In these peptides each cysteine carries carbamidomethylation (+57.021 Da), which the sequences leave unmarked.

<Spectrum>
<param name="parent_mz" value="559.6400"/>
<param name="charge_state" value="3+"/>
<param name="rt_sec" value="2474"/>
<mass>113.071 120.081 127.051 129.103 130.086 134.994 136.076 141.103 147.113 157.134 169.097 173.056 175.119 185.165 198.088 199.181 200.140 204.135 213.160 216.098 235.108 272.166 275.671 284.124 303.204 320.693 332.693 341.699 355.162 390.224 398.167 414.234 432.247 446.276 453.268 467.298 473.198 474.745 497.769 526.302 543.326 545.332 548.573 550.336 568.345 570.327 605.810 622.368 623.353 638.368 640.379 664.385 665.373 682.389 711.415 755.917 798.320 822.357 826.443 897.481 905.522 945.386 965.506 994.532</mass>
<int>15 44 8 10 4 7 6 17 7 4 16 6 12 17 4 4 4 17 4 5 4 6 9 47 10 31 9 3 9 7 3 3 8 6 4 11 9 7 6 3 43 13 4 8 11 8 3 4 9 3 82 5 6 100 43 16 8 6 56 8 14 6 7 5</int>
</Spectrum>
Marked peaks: 175.12 (y1 +R), 446.28 (y4 +GTI), 543.33 (y5 +P), 272.17 (y5 2+), 640.38 (y6 +P), 320.69 (y6 2+), 711.42 (y7 +A), 826.44 (y8 +D), 897.48 (y9 +A), 994.53 (y10 +P), 497.77 (y10 2+), 526.30 (y5-NH3), 622.37 (y6-H2O), 623.35 (y6-NH3), 284.12 (internal PAD), 355.16 (internal PADA), 398.17 (internal NPAD)
Best match: [+42.0106]-ALIGATNPADAPPGTIR
Probability: 99%
PTMs: acetylation on the N-terminus; Theoretical neutral mass: 1675.8893 Da; Backbone bonds with an ion: 8 of 16; From protein: Nucleoside diphosphate kinase 3 (NME3, Q13232); Protein positions: 106-122; Taxon: Homo sapiens; Residues the ladder does not order: A1-N7, G14-I16

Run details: The sample originates from Homo sapiens. Enzymatic digestion was performed using trypsin. Fragmented by HCD.